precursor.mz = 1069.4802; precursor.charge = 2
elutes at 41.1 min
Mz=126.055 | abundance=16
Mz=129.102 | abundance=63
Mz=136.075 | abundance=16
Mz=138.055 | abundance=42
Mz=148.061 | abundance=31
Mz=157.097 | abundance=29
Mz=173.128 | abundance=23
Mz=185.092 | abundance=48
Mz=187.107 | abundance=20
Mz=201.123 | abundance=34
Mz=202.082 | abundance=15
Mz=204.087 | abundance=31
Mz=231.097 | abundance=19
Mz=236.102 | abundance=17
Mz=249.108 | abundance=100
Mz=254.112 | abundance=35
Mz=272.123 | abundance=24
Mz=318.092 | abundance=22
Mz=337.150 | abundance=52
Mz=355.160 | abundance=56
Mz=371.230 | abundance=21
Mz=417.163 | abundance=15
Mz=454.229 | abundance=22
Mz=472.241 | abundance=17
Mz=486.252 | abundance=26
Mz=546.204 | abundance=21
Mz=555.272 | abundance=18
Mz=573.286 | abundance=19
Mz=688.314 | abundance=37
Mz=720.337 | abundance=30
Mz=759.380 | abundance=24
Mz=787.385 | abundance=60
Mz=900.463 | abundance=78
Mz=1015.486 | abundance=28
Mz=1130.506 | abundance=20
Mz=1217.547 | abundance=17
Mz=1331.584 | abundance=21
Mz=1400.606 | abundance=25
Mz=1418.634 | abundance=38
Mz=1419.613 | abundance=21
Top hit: KLEDSDVIDDSNSPSSTVTE
How sure: secure
Mass error: -4.1 ppm | Intensity explained: 68% | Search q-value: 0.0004 | Measured neutral mass: 2136.946 Da | Residues whose order the peaks leave open: K1-E3, P14-V18
Ion assignments: 148.061 is y1, 157.097 is SP-CO internal, 173.128 is TV-CO internal, 185.092 is SP internal, 201.123 is TV internal, 202.082 is SN internal, 231.097 is y2-H2O, 249.108 is y2, 254.112 is SPS-H2O internal, 272.123 is SPS internal, 318.092 is DSD internal, 371.230 is b3, 417.163 is DSDV internal, 472.241 is PSSTV internal, 486.252 is b4, 555.272 is b5-H2O, 573.286 is b5, 688.314 is b6, 720.337 is y7, 787.385 is b7, 900.463 is b8, 1015.486 is b9, 1130.506 is b10, 1217.547 is b11, 1331.584 is b12, 1400.606 is b13-H2O, 1418.634 is b13

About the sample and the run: Protease for the digest: trypsin. Acquisition instrument: Q Exactive HF.